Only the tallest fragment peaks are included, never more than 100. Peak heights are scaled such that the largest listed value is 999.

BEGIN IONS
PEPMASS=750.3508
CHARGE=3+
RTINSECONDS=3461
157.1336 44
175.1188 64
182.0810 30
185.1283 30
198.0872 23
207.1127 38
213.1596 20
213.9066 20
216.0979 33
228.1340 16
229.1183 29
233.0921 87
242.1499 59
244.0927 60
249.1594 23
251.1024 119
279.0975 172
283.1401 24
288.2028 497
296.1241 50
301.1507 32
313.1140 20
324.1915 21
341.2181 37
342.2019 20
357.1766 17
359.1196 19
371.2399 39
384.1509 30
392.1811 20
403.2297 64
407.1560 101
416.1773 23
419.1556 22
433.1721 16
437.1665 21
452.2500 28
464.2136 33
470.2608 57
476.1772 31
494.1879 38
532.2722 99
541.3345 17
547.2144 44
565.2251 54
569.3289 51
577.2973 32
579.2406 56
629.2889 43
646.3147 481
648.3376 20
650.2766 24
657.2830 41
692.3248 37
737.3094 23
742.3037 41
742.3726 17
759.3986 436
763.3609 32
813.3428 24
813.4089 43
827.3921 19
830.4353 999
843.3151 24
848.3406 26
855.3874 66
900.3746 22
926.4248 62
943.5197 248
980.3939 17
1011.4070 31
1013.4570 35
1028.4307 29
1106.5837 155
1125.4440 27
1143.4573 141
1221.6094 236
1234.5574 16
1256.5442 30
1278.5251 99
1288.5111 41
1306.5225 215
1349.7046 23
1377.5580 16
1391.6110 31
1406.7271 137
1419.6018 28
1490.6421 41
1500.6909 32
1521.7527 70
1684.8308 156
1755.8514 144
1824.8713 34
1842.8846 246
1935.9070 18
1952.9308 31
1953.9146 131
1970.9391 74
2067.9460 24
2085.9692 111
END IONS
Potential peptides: {"YDQSAYDGKDYIALNEDLR": 0.99}
Chemical formula: C98H145N25O36
Calculated mass: 2248.0284 Da
Precursor error: +1.0 ppm
Bond coverage: 18 of 18
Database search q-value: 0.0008
Taxon: Homo sapiens
Precursor neutral mass: 2248.031 Da
Order taken from the database: none
Fragment annotation:
* 175.1188 = y1
* 288.2028 = y2
* 403.2297 = y3
* 532.2722 = y4
* 646.3147 = y5
* 759.3986 = y6
* 830.4353 = y7
* 943.5197 = y8
* 1106.5837 = y9
* 1221.6094 = y10
* 1349.7046 = y11
* 1406.7271 = y12
* 1521.7527 = y13
* 1684.8308 = y14
* 1755.8514 = y15
* 1842.8846 = y16
* 1970.9391 = y17
* 2085.9692 = y18
* 279.0975 = b2
* 407.1560 = b3
* 494.1879 = b4
* 565.2251 = b5
* 843.3151 = b7
* 1028.4307 = b9
* 1143.4573 = b10
* 1306.5225 = b11
* 1419.6018 = b12
* 1490.6421 = b13
* 629.2889 = y5-NH3
* 742.3726 = y6-NH3
* 813.4089 = y7-NH3
* 1824.8713 = y16-H2O
* 1952.9308 = y17-H2O
* 1953.9146 = y17-NH3
* 2067.9460 = y18-H2O
* 476.1772 = b4-H2O
* 547.2144 = b5-H2O
* 1011.4070 = b9-NH3
* 1125.4440 = b10-H2O
* 1288.5111 = b11-H2O
* 737.3094 = b13-NH3 2+
* 251.1024 = a2
* 1278.5251 = a11
* 1391.6110 = a12
* 157.1336 = internal IA-CO
* 185.1283 = internal IA
* 198.0872 = internal QS-H2O
* 216.0979 = internal QS
* 228.1340 = internal LN
* 229.1183 = internal DL
* 244.0927 = internal DQ
* 301.1507 = internal DGK
* 357.1766 = internal LNE
* 359.1196 = internal NED
* 392.1811 = internal DYI
* 416.1773 = internal DGKD
* 437.1665 = internal SAYD
* 464.2136 = internal YDGK

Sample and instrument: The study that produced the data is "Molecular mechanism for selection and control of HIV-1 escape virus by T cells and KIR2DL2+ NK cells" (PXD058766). Species listed for the study: Homo sapiens and Human immunodeficiency virus 1. The sample: strain: CD4.221-C*12:02; material: B lymphoblastoid cells; treatment: HIV-1 NL4-3 PolV472A infection; genotype: virus Pol V472A mutant; time: 3 days post infection; extract: HLA class I peptides (W6/32 immunoprecipitation); fraction: odd fraction pool. The spectra come from peptides that were not subjected to protease digestion. Data acquired on Q Exactive HF.